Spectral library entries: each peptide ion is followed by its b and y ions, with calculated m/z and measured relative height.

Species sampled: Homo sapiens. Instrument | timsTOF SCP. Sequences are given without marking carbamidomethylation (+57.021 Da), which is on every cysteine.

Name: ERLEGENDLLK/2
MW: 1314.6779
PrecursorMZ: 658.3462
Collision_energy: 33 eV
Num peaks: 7
260.197 84 y2
286.151 100 b2
373.281 85 y3
528.278 91 b4
828.385 100 b7
943.412 78 b8
1056.496 73 b9

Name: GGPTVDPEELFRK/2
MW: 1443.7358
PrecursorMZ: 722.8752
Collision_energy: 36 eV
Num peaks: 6
412.219 55 b5
527.246 100 b6
563.366 69 y4
821.452 28 y6
918.504 14 y7
1033.531 64 y8

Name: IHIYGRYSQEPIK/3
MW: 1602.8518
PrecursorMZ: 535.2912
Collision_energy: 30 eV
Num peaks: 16
251.150 39 b2
357.250 41 y3
364.234 34 b3
486.292 54 y4
495.761 49 b8 2+
539.288 55 y9 2+
559.791 26 b9 2+
620.820 55 y10 2+
624.312 29 b10 2+
672.838 74 b11 2+
677.362 100 y11 2+
701.383 21 y6
729.380 78 b12 2+
745.891 55 y12 2+
1077.569 37 y9
1247.617 21 b10

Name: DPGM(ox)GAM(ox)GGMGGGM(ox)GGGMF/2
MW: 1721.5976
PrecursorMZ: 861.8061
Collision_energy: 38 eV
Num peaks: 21
297.127 53 y2
354.148 74 y3
411.170 94 y4
468.191 88 y5
474.165 100 b5
545.202 66 b6
615.227 86 y6
672.248 54 y7
692.238 53 b7
729.269 72 y8
749.259 40 b8
786.291 49 y9
806.281 92 b9
917.331 83 y10
937.321 84 b10
994.343 64 b11
1031.374 53 y12
1051.364 58 b12
1108.386 34 b13
1255.421 49 b14
1426.485 45 b17

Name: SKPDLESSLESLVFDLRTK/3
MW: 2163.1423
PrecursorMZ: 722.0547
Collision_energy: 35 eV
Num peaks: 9
404.262 53 y3
439.758 79 y7 2+
517.346 36 y4
604.338 70 y10 2+
747.912 42 y13 2+
757.373 100 b7
779.441 79 y6
975.015 73 y17 2+
1078.625 48 y9

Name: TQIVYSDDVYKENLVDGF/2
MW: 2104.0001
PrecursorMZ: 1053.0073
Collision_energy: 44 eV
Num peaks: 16
230.114 61 b2
338.135 77 y3
343.198 65 b3
437.203 53 y4
442.266 100 b4
550.287 45 y5
605.329 7 b5
664.330 56 y6
692.361 54 b6
921.468 49 y8
922.415 65 b8
1021.484 36 b9
1084.531 28 y9
1184.547 22 b10
1298.626 80 y11
1441.685 41 b12

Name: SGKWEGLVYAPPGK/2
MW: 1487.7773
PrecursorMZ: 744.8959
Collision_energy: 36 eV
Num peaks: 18
273.156 56 b3
301.187 31 y3
398.240 100 y4
459.235 37 b4
469.277 52 y5
588.278 32 b5
632.340 36 y6
645.299 21 b6
731.409 21 y7
758.383 28 b7
844.493 28 y8
857.452 29 b8
901.514 23 y9
1020.515 19 b9
1030.557 14 y10
1091.552 12 b10
1188.605 24 b11
1216.636 25 y11

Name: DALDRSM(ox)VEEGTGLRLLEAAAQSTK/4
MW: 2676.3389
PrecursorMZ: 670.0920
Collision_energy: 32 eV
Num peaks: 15
452.713 81 b8 2+
517.235 84 b9 2+
571.283 56 b5
594.341 100 y11 2+
605.325 36 y6
658.315 100 b6
660.790 69 b12 2+
676.362 85 y7
679.394 97 y13 2+
758.428 74 y15 2+
805.351 59 b7
822.949 92 y16 2+
887.471 94 y17 2+
904.419 69 b8
918.489 61 y9

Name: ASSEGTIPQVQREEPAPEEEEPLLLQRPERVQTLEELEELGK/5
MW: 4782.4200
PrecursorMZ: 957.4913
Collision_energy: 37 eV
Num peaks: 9
317.218 35 y3
375.151 80 b4
432.173 22 b5
533.220 45 b6
646.304 52 b7
805.394 84 b15 2+
840.913 100 b16 2+
1672.875 6 y14
1680.819 6 b16

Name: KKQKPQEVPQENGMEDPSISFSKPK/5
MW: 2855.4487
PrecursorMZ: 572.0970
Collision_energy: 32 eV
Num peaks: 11
385.256 58 b3
459.293 31 y4
483.790 78 b8 2+
495.785 83 y9 2+
532.317 100 b9 2+
606.361 80 y5
660.867 75 b11 2+
693.393 72 y6
746.399 52 b13 2+
806.477 23 y7
990.562 61 y9

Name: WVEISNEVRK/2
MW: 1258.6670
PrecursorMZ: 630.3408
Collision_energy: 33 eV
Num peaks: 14
286.155 100 b2
303.214 23 y2
402.282 39 y3
415.198 98 b3
528.282 25 b4
531.325 36 y4
615.314 37 b5
645.368 40 y5
732.400 57 y6
845.484 48 y7
858.399 53 b7
957.468 61 b8
974.527 64 y8
1073.595 23 y9

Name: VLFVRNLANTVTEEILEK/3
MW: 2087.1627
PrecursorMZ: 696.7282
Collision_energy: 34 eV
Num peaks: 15
365.224 40 b6 2+
389.239 84 y3
421.766 8 b7 2+
480.766 77 y8 2+
502.324 82 y4
564.830 79 b10 2+
615.398 85 b5
631.366 44 y5
664.888 100 b12 2+
760.409 93 y6
861.456 28 y7
913.562 33 b8
938.512 69 y16 2+
995.054 79 y17 2+
1027.605 34 b9